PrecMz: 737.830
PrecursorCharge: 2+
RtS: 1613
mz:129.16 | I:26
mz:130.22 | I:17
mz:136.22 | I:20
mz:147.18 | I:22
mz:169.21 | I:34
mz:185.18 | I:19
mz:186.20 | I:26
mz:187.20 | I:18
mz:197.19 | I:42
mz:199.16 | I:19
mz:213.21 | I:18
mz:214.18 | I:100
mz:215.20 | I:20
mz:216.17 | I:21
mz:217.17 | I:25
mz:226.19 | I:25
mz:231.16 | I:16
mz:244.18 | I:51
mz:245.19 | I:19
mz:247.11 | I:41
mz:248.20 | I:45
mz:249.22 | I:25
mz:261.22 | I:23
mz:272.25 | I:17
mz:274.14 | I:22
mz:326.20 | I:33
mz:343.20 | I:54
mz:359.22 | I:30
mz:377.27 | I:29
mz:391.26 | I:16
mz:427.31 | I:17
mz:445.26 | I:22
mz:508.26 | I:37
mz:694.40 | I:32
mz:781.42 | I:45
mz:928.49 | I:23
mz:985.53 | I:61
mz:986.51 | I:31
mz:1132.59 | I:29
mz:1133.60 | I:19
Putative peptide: VNEFGFSGEMETK (0.99)
Modified residues: none | Share of listed intensity explained: 60% | Backbone bonds with an ion: 10 of 12 | Protein match: Cleft lip and palate transmembrane protein 1 homolog (LOC727027, A0A7M7G0C7) | Position in protein: 623-635 | Precursor neutral mass: 1473.645 Da | Order taken from the database: V1-N2, G8-E9
Labelled peaks: 147.18 -> y1, 248.20 -> y2, 377.27 -> y3, 508.26 -> y4, 694.40 -> y6, 781.42 -> y7, 391.26 -> y7^2+, 928.49 -> y8, 985.53 -> y9, 1132.59 -> y10, 214.18 -> b2, 343.20 -> b3, 129.16 -> y1-18, 231.16 -> y2-17, 359.22 -> y3-18, 197.19 -> b2-17, 326.20 -> b3-17, 186.20 -> a2, 986.51 -> y9 iso1, 1133.60 -> y10 iso1

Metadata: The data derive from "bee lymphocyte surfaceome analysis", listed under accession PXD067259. Source organism: Apis mellifera. Protease: trypsin. Spectra were acquired by HCD fragmentation; the instrument was Orbitrap Exploris 240. Fragment m/z values are accurate only to about 0.5.